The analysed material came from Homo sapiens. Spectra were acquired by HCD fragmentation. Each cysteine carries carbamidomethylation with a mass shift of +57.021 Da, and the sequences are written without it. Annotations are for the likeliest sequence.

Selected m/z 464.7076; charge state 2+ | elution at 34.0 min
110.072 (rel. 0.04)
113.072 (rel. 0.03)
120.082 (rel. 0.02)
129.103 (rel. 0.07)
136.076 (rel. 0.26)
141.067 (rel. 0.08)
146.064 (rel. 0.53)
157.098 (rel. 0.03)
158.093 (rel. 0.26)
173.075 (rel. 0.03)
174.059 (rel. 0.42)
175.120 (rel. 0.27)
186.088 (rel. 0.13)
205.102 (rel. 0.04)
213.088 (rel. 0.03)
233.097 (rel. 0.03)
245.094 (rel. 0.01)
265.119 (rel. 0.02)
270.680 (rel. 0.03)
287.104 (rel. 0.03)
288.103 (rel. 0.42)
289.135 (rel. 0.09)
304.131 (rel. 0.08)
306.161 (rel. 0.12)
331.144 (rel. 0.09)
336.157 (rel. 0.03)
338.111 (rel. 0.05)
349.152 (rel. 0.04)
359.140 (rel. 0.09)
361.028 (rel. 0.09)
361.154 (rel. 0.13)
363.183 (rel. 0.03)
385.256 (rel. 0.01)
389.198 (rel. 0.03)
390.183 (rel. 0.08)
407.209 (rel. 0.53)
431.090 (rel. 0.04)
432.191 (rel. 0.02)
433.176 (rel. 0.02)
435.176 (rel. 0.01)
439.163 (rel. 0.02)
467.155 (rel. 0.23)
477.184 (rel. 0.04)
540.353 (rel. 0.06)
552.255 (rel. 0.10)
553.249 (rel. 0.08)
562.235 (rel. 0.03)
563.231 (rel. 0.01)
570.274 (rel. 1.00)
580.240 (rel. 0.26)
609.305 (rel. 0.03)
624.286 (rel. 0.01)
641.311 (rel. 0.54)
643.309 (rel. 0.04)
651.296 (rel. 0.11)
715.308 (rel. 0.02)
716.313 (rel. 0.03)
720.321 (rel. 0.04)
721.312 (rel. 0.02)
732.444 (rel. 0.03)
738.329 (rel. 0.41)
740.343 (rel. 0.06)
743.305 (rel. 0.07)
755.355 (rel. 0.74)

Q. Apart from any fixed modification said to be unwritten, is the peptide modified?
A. Yes - acetylation on the N-terminus.

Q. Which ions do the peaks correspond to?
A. y1 +R at 175.120, y2 +M at 306.161, y3 +T at 407.209, y4 +Y at 570.274, y5 +A at 641.311, y6 +N at 755.355, b1 +(+42.01)-M at 174.059, b2 +N at 288.103, b3 +A at 359.140, y1-NH3 at 158.093, y2-NH3 at 289.135, y3-H2O at 389.198, y3-NH3 at 390.183, y4-NH3 at 553.249, y5-NH3 at 624.286, y6-NH3 at 738.329, a1 at 146.064, a3 at 331.144, int(NA) at 186.088, int(TM-CO) at 205.102, int(TM) at 233.097, int(YT) at 265.119, int(AYT) at 336.157, int(NAY) at 349.152, imm(Y) at 136.076

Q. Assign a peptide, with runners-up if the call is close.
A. (+42.01)-MNAYTMR
Estimated confidence: 0.99

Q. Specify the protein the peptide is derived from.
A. Methylthioribulose-1-phosphate dehydratase (APIP, Q96GX9), residues 102 to 108.

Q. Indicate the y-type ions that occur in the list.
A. y1, y2, y3, y4, y5 and y6.

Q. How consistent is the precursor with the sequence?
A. We calculate m/z 464.7044, so the error is +6.9 ppm.

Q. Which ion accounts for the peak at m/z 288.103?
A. Assignment for m/z 288.103: b2, i.e. the first 2 residues (MN), charge 1+.